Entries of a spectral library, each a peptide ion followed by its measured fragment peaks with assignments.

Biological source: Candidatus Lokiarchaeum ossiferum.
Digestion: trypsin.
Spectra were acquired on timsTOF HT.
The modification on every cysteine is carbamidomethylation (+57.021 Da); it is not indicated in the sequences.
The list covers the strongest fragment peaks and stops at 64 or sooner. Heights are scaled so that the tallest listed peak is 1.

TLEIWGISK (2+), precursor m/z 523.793
832.4558, Intensität 1.000 "y7+"
590.3337, Intensität 0.420 "y5+"
703.4108, Intensität 0.316 "y6+"
814.4365, Intensität 0.279 "y7-H2O+"
591.3281, Intensität 0.206
404.2484, Intensität 0.193 "y4+"
814.4570, Intensität 0.166
457.2679, Intensität 0.163 "b4+"
832.4778, Intensität 0.154
487.2395, Intensität 0.147
187.1398, Intensität 0.128
573.3022, Intensität 0.123 "y5-NH3+"
599.3242, Intensität 0.108
448.6977, Intensität 0.107
704.4014, Intensität 0.107
771.4017, Intensität 0.107
234.1400, Intensität 0.101
734.4225, Intensität 0.093
315.2011, Intensität 0.092
344.1787, Intensität 0.089 "b3+"
888.5042, Intensität 0.088
308.1597, Intensität 0.084
347.2344, Intensität 0.084 "y3+"
832.4373, Intensität 0.083
197.1271, Intensität 0.082 "b2-H2O+"
945.5532, Intensität 0.074
234.1445, Intensität 0.073 "y2+"
834.4498, Intensität 0.072
758.4246, Intensität 0.071
300.1731, Intensität 0.070 "int IW"
384.2081, Intensität 0.068
833.4706, Intensität 0.068
945.5399, Intensität 0.066 "y8+"
721.4089, Intensität 0.065
771.3881, Intensität 0.062
351.1625, Intensität 0.061
598.3660, Intensität 0.061
832.4241, Intensität 0.060
862.4172, Intensität 0.059
829.4241, Intensität 0.058
571.3359, Intensität 0.051
478.7061, Intensität 0.050
674.3779, Intensität 0.049
863.5082, Intensität 0.048
890.4536, Intensität 0.048
663.3632, Intensität 0.046
357.1896, Intensität 0.044 "int IWG"
426.2165, Intensität 0.044
703.4316, Intensität 0.044
561.3311, Intensität 0.040
703.4004, Intensität 0.037
789.9247, Intensität 0.037
555.2713, Intensität 0.035
553.3032, Intensität 0.034
553.3148, Intensität 0.034
819.4379, Intensität 0.034
947.5521, Intensität 0.033
741.1971, Intensität 0.032
803.4535, Intensität 0.032
555.2436, Intensität 0.030
572.3248, Intensität 0.030 "y5-H2O+"
591.6011, Intensität 0.030
659.2755, Intensität 0.029
529.3074, Intensität 0.028
Probability correct: 99%

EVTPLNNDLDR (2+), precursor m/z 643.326
956.4713, Intensität 1.000 "y8+"
478.7452, Intensität 0.548 "y8++"
746.3365, Intensität 0.498 "y6+"
1057.5229, Intensität 0.359 "y9+"
634.3210, Intensität 0.285 "parent-H2O++"
529.7640, Intensität 0.266
312.1533, Intensität 0.190 "b3-H2O+"
294.1758, Intensität 0.160
632.3022, Intensität 0.152 "y5+"
1044.5293, Intensität 0.146
529.2690, Intensität 0.115 "y9++"
746.3532, Intensität 0.110
814.3514, Intensität 0.108
927.4604, Intensität 0.106
633.8225, Intensität 0.104
202.1255, Intensität 0.098
676.8360, Intensität 0.098
729.6499, Intensität 0.096
729.4280, Intensität 0.094
616.7793, Intensität 0.094
696.3926, Intensität 0.092
470.7312, Intensität 0.091
997.4291, Intensität 0.091
859.4105, Intensität 0.090
534.2452, Intensität 0.088
625.8050, Intensität 0.088
243.1076, Intensität 0.085
520.2602, Intensität 0.084 "y9-H2O++"
479.2530, Intensität 0.081
902.5190, Intensität 0.080
576.7738, Intensität 0.077
956.4998, Intensität 0.074
271.1084, Intensität 0.074
288.6802, Intensität 0.074
800.4563, Intensität 0.071
611.7346, Intensität 0.070
666.3297, Intensität 0.070
1016.4230, Intensität 0.070
369.1377, Intensität 0.068
439.2160, Intensität 0.068
403.2221, Intensität 0.067 "y3+"
624.3055, Intensität 0.065
451.2796, Intensität 0.065
656.2971, Intensität 0.064
229.1153, Intensität 0.064 "b2+"
429.1694, Intensität 0.064
731.4802, Intensität 0.064
813.3645, Intensität 0.063
940.4463, Intensität 0.063
529.2623, Intensität 0.062
207.9870, Intensität 0.062
532.2515, Intensität 0.062
479.2316, Intensität 0.061
1044.5465, Intensität 0.061
335.1340, Intensität 0.059
363.1914, Intensität 0.059
383.1907, Intensität 0.059
242.1474, Intensität 0.058
483.3034, Intensität 0.057
495.1752, Intensität 0.056
518.2571, Intensität 0.056 "y4+"
577.7933, Intensität 0.055
859.4239, Intensität 0.054 "y7+"
915.4875, Intensität 0.054
Probability correct: 99%

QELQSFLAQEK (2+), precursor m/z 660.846
651.8411, Intensität 1.000 "parent-H2O++"
822.4360, Intensität 0.903 "y7+"
475.2508, Intensität 0.441 "y4+"
950.4961, Intensität 0.402 "y8+"
1063.5778, Intensität 0.347 "y9+"
735.4070, Intensität 0.262 "y6+"
258.1064, Intensität 0.231 "b2+"
371.1916, Intensität 0.204 "b3+"
634.3726, Intensität 0.200
588.3375, Intensität 0.180 "y5+"
618.3060, Intensität 0.178
933.4607, Intensität 0.160 "y8-NH3+"
974.4744, Intensität 0.145
934.4763, Intensität 0.145
523.7809, Intensität 0.136 "y9-NH3++"
629.9796, Intensität 0.125
276.1544, Intensität 0.121 "y2+"
698.3121, Intensität 0.116
388.2178, Intensität 0.114
1121.5551, Intensität 0.113
643.3245, Intensität 0.112
649.3163, Intensität 0.109
634.3593, Intensität 0.103
561.2940, Intensität 0.100
462.2188, Intensität 0.098
670.3191, Intensität 0.094
445.2439, Intensität 0.090
334.1406, Intensität 0.089
900.4741, Intensität 0.089
482.2310, Intensität 0.084 "b4-NH3+"
636.3762, Intensität 0.084
321.1461, Intensität 0.080
820.9562, Intensität 0.078
734.3455, Intensität 0.078
405.2141, Intensität 0.077
499.2528, Intensität 0.076 "b4+"
569.2764, Intensität 0.076
643.3320, Intensität 0.076
587.3326, Intensität 0.070
618.2941, Intensität 0.070
327.1698, Intensität 0.068
1222.5831, Intensität 0.068
528.2009, Intensität 0.068
387.2022, Intensität 0.067
343.1940, Intensität 0.065 "a3+"
486.7869, Intensität 0.064
523.7733, Intensität 0.063
553.2064, Intensität 0.063
504.2445, Intensität 0.062
876.5074, Intensität 0.062
697.3032, Intensität 0.062
681.2985, Intensität 0.062
877.4777, Intensität 0.062
655.7022, Intensität 0.061
804.4244, Intensität 0.061 "y7-H2O+"
353.1781, Intensität 0.060 "b3-H2O+"
550.2508, Intensität 0.060
790.4509, Intensität 0.060
387.1913, Intensität 0.059 "y3-NH3+"
716.3378, Intensität 0.059 "b6-NH3+"
788.4194, Intensität 0.059
1029.5404, Intensität 0.059
330.1794, Intensität 0.058
522.2470, Intensität 0.058
Probability correct: 99%